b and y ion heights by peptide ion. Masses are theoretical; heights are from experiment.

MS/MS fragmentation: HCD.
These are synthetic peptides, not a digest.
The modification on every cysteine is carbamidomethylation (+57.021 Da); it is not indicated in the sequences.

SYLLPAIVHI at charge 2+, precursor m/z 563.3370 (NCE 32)
[132.10, 76] y1; [251.10, 1000] b2; [269.16, 633] y2
[325.21, 135] y6(2+); [364.19, 589] b3; [368.23, 147] y3
[477.27, 53] b4; [552.35, 49] y5; [649.40, 907] y6
[762.49, 127] y7; [875.57, 95] y8

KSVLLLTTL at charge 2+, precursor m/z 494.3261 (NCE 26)
[132.10, 547] y1; [216.13, 24] b2; [233.15, 1000] y2
[315.20, 42] b3; [327.73, 25] b6(2+); [334.20, 217] y3
[378.25, 56] b7(2+); [428.29, 144] b4; [447.28, 112] y4
[541.37, 534] b5; [560.37, 43] y5; [654.45, 600] b6
[755.50, 617] b7; [856.55, 521] b8

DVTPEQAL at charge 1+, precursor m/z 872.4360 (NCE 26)
[132.10, 13] y1; [203.14, 4] y2; [215.10, 23] b2
[316.15, 39] b3; [331.20, 100] y3; [460.24, 9] y4
[542.25, 23] b5; [557.29, 1000] y5; [658.34, 172] y6
[670.30, 52] b6; [741.34, 142] b7

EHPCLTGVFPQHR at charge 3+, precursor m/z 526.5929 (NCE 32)
[175.12, 108] y1; [267.11, 186] b2; [269.15, 301] y4(2+)
[312.18, 56] y2; [342.68, 105] y5(2+); [398.18, 6] b7(2+)
[420.73, 6] y7(2+); [440.24, 102] y3; [524.19, 35] b4
[537.29, 1000] y4; [607.81, 9] y10(2+); [637.28, 39] b5
[656.33, 127] y11(2+); [684.36, 308] y5; [738.32, 21] b6
[783.43, 37] y6; [795.35, 228] b7; [840.45, 122] y7
[894.41, 206] b8; [941.50, 94] y8; [1041.48, 24] b9
[1054.58, 52] y9; [1214.61, 11] y10

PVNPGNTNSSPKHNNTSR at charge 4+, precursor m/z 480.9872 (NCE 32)
[175.12, 76] y1; [197.13, 409] b2; [262.15, 64] y2
[296.15, 16] y5(2+); [311.17, 827] b3; [318.50, 25] y8(3+)
[347.51, 24] y9(3+); [363.20, 104] y3; [364.68, 319] y6(2+)
[376.52, 16] y10(3+); [414.54, 16] y11(3+); [428.72, 90] y7(2+)
[448.22, 147] y12(3+); [465.25, 215] b5; [477.24, 1000] y4
[477.25, 1000] y8(2+); [520.25, 24] b15(3+); [520.77, 384] y9(2+)
[537.59, 627] y15(3+); [564.28, 618] y10(2+); [575.61, 23] y16(3+)
[579.29, 239] b6; [591.28, 328] y5; [621.30, 543] y11(2+)
[671.83, 274] y12(2+); [680.34, 45] b7; [728.34, 503] y6
[728.85, 151] y13(2+); [757.36, 214] y14(2+); [794.38, 16] b8
[805.89, 130] y15(2+); [856.44, 61] y7; [953.49, 148] y8
[1040.52, 44] y9; [1127.56, 15] y10

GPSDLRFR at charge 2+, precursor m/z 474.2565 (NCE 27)
[155.08, 97] b2; [175.12, 156] y1; [242.11, 25] b3
[296.19, 1000] y4(2+); [322.19, 32] y2; [353.70, 67] y5(2+)
[357.14, 113] b4; [397.22, 24] y6(2+); [445.75, 44] y7(2+)
[626.33, 34] b6; [706.40, 134] y5; [773.39, 74] b7
[793.43, 37] y6